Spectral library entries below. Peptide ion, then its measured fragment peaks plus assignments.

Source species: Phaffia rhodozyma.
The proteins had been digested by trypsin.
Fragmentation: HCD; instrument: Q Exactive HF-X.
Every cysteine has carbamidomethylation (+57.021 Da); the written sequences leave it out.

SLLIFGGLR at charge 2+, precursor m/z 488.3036
110.071, 2
119.401, 2
119.437, 2
120.081, 16 imm F
123.117, 2
128.107, 2
129.102, 5
131.041, 2
133.086, 3
140.143, 5
143.118, 2 int GL-CO
144.464, 2
147.112, 2
158.092, 2 y1-NH3
160.099, 2
171.113, 2 int GL
173.128, 83 a2
175.119, 15 y1
184.073, 21
191.118, 3
199.180, 38 int LL-CO
201.123, 72 b2
202.108, 2
227.175, 13 int LL
232.140, 7
233.164, 4 int IF-CO
245.128, 3
256.927, 2
261.158, 2 int IF
262.118, 2 int FGG
269.186, 7
294.581, 2
294.863, 2
294.941, 2
296.196, 2 b3-H2O
302.306, 2
314.207, 37 b3
328.198, 2 y3-NH3
342.622, 2
345.224, 3 y3
347.167, 3
351.243, 8
375.201, 2 int IFGG
385.219, 5 y4-NH3
388.087, 3
401.293, 2
402.245, 27 y4
418.994, 5
476.210, 2
477.678, 2
532.287, 4 y5-NH3
549.314, 100 y5
577.428, 2
589.292, 3
619.356, 2
645.369, 3 y6-NH3
662.398, 63 y6
700.329, 2
712.782, 2
717.349, 4
775.482, 56 y7
775.563, 2
902.194, 2
904.274, 2
ID confidence: 0.99

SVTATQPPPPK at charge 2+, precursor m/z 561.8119
110.071, 9
127.087, 10
129.102, 28 y1-H2O
130.086, 13 y1-NH3
140.336, 35
140.343, 30
147.113, 16 y1
155.081, 9
157.097, 13
158.092, 9
159.113, 72 a2
171.076, 9
173.092, 14
175.108, 12
175.119, 100
187.108, 31 b2
203.103, 9
213.087, 8
217.177, 11
218.150, 28
231.097, 10
244.166, 21 y2
245.124, 8
251.150, 11
260.123, 9
270.144, 10 b3-H2O
271.176, 22
272.160, 31 int VTA
272.179, 24
273.163, 34
288.155, 8 b3
326.171, 20
329.156, 13
331.233, 13
341.181, 8 b4-H2O
341.218, 27 y3
344.181, 18
357.176, 20
358.253, 9
387.250, 16
432.203, 10
438.270, 16 y4
494.254, 14
512.264, 10
516.333, 15
517.337, 84
526.325, 9
527.310, 9
535.324, 81 y5
543.311, 33
543.353, 19
544.335, 65
554.795, 10
648.836, 25
692.352, 39
740.878, 44
764.425, 9 y7
766.347, 29
835.465, 10 y8
871.461, 11
902.176, 9
902.547, 9
902.910, 8
936.516, 28 y9
ID confidence: 0.99

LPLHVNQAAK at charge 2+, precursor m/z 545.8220
110.071, 34 imm H
115.050, 10
120.081, 30
129.102, 71 y1-H2O
130.086, 24 y1-NH3
136.076, 27
147.113, 49 y1
173.092, 10
173.128, 14
175.119, 36
183.149, 54 a2
185.092, 10
187.107, 9
189.087, 9
200.019, 8
203.102, 18
204.134, 8
211.144, 48 b2
217.150, 9
217.161, 11
218.150, 37 y2
225.981, 8
226.118, 8
228.134, 8
231.097, 10
261.156, 16
283.144, 20
295.166, 9
342.245, 10
345.190, 8
348.203, 11 int PLH
374.239, 18
375.186, 9
384.211, 93 y7++
401.662, 11
401.733, 16 b7++
430.240, 19
431.236, 57
440.753, 23 y8++
445.743, 10
461.287, 11 b4
477.715, 9
478.008, 10
489.280, 100 y9++
529.235, 12
531.287, 22 y5
536.297, 11
577.441, 9
578.596, 10
579.154, 10
630.355, 44 y6
713.050, 9
714.341, 8
715.105, 10
767.415, 71 y7
779.399, 10
846.469, 12
880.508, 30
901.857, 9
902.277, 9
903.363, 10
904.116, 9
904.866, 9
977.549, 15 y9
ID confidence: 0.99